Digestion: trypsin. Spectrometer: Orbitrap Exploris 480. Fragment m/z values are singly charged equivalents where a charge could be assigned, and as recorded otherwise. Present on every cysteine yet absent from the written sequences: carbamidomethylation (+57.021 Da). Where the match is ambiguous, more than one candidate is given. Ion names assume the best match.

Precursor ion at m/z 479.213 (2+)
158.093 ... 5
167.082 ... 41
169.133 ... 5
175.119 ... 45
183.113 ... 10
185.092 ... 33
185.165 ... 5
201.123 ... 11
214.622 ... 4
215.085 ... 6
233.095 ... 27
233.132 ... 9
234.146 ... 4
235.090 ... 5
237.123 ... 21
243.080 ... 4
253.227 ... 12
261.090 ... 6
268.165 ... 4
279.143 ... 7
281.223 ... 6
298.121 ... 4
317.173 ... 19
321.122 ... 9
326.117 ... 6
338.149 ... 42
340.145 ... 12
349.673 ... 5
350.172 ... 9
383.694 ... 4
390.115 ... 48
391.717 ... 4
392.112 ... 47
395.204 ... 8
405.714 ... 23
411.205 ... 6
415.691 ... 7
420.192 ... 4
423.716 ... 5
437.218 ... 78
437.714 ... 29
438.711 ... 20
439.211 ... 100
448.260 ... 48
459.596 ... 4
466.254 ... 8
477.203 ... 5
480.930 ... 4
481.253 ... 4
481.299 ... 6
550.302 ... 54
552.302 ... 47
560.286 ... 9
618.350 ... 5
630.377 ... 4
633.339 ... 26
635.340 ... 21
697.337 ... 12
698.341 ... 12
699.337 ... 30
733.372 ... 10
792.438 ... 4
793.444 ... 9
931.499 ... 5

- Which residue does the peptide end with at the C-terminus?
  Arginine, symbol R.

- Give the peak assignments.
  y1-NH3 158.093, y1 175.119, a2 233.095, b2-H2O 243.080, b2 261.090, y2-NH3 321.122, y2 338.149, b3-H2O 390.115, y3-NH3 420.192, y3 437.218, y4 550.302, y5-CH4SO 633.339, y5 697.337

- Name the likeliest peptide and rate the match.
  EMM[Oxidation]IVM[Dioxidation]R
Posterior probability: 90%
Other possibilities: n/a

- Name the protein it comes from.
  DNA repair protein RAD50 (RAD50, Q92878), residues 1106 to 1112.

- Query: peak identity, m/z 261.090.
  m/z 261.090 is labelled b2, which refers to the first 2 residues (EM), charge 1+.

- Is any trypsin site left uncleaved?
  No, none.